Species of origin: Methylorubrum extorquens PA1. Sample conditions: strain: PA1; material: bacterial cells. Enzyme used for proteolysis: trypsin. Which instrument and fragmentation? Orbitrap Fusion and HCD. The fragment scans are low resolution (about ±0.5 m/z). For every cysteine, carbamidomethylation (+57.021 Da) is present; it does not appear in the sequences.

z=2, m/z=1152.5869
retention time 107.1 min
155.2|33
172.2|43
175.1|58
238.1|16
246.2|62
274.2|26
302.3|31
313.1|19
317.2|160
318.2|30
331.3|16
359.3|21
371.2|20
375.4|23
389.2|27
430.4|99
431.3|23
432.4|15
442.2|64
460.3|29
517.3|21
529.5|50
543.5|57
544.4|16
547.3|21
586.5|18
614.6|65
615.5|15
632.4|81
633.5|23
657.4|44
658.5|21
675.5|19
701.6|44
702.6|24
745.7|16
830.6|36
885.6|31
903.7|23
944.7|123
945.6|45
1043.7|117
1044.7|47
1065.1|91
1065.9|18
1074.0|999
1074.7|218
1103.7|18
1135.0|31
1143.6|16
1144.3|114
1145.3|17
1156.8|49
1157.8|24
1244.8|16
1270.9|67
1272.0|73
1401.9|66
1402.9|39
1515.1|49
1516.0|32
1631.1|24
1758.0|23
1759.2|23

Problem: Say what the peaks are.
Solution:
  175.1 y1
  246.2 y2
  317.2 y3
  430.4 y4
  431.3 y4 M+1
  442.2 b5-H2O
  460.3 b5
  529.5 b6-H2O
  543.5 y5
  544.4 y5 M+1
  547.3 b6
  586.5 b7-H2O
  614.6 y6
  615.5 y6 M+1
  657.4 b8-H2O
  658.5 b8-H2O M+1
  675.5 b8
  701.6 y7
  702.6 y7 M+1
  830.6 y8
  885.6 b10-H2O
  903.7 b10
  944.7 y9
  945.6 y9 M+1
  1043.7 y10
  1044.7 y10 M+1
  1074.0 y21^2
  1156.8 y11
  1157.8 y11 M+1
  1244.8 b13-NH3
  1270.9 y12
  1401.9 y13
  1402.9 y13 M+1
  1515.1 y14
  1516.0 y14 M+1
  1758.0 y17
  1759.2 y17 M+1

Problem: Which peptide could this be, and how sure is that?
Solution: GTPGFSGADLMNLVNESALLAAR (0.99)

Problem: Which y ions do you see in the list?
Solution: y1, y2, y3, y4, y5, y6, y7, y8, y9, y10, y11, y12, y13, y14, y17 and y21.

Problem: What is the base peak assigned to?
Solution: The peak at m/z 1074.0 is y21^2: the last 21 residues (PGFSGADLMNLVNESALLAAR), charge 2+.